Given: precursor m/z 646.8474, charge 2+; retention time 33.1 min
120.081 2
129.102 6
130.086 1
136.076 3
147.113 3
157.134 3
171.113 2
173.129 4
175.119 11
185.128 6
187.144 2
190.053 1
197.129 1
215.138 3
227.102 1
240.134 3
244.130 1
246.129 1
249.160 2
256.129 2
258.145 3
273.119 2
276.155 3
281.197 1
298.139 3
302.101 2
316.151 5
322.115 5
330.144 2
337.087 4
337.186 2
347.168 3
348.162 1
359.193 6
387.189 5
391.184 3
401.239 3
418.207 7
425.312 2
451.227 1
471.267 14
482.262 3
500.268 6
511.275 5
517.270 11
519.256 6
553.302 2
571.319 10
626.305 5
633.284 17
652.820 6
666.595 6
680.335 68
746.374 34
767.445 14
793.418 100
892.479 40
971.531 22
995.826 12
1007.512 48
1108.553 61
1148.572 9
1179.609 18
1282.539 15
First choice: LATDVIYVAGDR
Confidence in the match: high, 99%
Calculated monoisotopic mass: 1291.6772 Da
Mass error: +2.3 ppm
Protein's organism: Chlamydomonas reinhardtii
Observed mass: 1291.680 Da
Order not fixed by the main ion series: G10-D11
Fragment annotation:
y7: 793.418
y6: 680.335
y10: 1108.553
y9: 1007.512
y8: 892.479
y11: 1179.609
y1: 175.119
y5: 517.270
y4: 418.207
b2: 185.128
b5: 500.268
internal-ATDV: 387.189
internal-TDV: 316.151
b5-H2O: 482.262
internal-TDV-H2O: 298.139
y3: 347.168
a2: 157.134
imm Y: 136.076
y3-NH3: 330.144
y2-NH3: 273.119
internal-VA: 171.113

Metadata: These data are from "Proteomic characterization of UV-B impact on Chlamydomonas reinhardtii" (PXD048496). The sample derives from Chlamydomonas reinhardtii. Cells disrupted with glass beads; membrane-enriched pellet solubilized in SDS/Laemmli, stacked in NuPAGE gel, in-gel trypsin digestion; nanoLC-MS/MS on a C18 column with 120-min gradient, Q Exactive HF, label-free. Sample conditions: material: cells, membrane-enriched pellet; treatment: UV-B; time: 16 h; medium: High Salt Medium. The sample was digested using trypsin. Note that the instrument was Q Exactive HF.